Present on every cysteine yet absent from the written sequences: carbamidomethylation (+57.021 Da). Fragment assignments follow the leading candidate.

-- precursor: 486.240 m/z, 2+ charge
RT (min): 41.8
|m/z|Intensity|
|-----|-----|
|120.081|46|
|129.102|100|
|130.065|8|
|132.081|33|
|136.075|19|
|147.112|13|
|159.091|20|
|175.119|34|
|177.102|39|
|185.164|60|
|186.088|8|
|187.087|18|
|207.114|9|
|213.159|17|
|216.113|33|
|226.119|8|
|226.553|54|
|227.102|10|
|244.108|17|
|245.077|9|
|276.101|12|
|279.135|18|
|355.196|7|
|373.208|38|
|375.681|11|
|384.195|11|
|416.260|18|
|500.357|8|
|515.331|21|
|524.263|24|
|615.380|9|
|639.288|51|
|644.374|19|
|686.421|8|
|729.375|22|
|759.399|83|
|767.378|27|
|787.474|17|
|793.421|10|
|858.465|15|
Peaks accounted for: y1 +R = 175.12, y3 +YW = 524.26, y4 +D = 639.29, y5 +K = 767.38, y5²⁺ = 384.20, y5-NH3²⁺ = 375.68, b2-H2O = 187.09, a2 = 177.10, F immonium = 120.08, Y immonium = 136.08, W immonium = 159.09
Sequence: GFKDYWR
Assignment confidence: high, 95%
PTMs: none
Formula: C47H62N12O11
Monoisotopic mass: 970.4661 Da
Protein: ABC-type dipeptide transport system, periplasmic component (Ferpe_2007, H9UEW1)
Neutral mass: 970.465 Da
Specificity: one end was not made by the enzyme

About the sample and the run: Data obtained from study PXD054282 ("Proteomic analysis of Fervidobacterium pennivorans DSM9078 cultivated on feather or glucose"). Biological source: Fervidobacterium pennivorans DSM 9078. Sample details: strain: DSM 9078; genome: CP003260. Protease used: trypsin. Data were collected on Orbitrap Exploris 480.